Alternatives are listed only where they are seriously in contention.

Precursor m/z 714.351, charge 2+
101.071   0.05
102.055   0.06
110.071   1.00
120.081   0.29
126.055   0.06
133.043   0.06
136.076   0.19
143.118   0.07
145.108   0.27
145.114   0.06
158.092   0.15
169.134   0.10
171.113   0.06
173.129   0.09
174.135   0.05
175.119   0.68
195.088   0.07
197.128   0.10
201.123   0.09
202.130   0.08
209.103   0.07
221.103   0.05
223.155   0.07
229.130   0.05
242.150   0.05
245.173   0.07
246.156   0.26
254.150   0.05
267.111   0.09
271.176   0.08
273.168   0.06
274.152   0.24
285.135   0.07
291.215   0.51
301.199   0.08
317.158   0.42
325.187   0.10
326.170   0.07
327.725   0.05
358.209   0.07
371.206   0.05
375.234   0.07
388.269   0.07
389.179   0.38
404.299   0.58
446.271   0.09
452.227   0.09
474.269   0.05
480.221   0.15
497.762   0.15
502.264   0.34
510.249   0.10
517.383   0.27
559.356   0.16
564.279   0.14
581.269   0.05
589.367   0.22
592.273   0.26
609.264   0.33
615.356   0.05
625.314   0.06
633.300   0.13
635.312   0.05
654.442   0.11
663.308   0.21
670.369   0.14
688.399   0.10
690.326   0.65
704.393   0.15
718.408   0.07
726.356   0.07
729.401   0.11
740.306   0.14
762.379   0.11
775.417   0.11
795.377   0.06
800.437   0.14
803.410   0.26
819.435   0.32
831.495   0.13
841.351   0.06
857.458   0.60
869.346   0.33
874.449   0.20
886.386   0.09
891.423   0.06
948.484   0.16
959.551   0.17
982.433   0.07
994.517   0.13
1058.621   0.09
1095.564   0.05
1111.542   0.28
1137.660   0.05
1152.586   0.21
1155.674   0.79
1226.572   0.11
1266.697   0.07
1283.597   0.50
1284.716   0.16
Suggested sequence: [iTRAQ4plex]-GDYEMEIASLR
Est. probability: 0.99
Other candidates: -
Mods: an iTRAQ 4-plex tag on the N-terminus
Molecular formula: C58[13C]3H98N15[15N]O21S
Calculated mass: 1426.6884 Da
Bond coverage: 9 of 10
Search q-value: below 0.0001
Precursor neutral mass: 1426.687 Da
Order not fixed by the main ion series: S9-L10
Annotated peaks:
mz,ion
102.06,imm E
136.08,imm Y
145.11,tag ion
158.09,y1-17
174.14,a1
175.12,y1
202.13,b1
271.18,y2-17
317.16,b2
358.21,y3-17
375.23,y3
446.27,y4
452.23,a3
480.22,b3
559.36,y5
581.27,a4
609.26,b4
688.40,y6
740.31,b5
819.44,y7
841.35,a6
869.35,b6
948.48,y8
982.43,b7
1111.54,y9
1226.57,y10

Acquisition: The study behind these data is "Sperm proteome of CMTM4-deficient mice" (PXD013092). The analysed material came from Mus musculus. Experimental condition: material: sperm; itraq mix: Cmtm4 knockout and wild type. Enzymatic digestion was performed using trypsin. For these measurements the instrument was Q Exactive.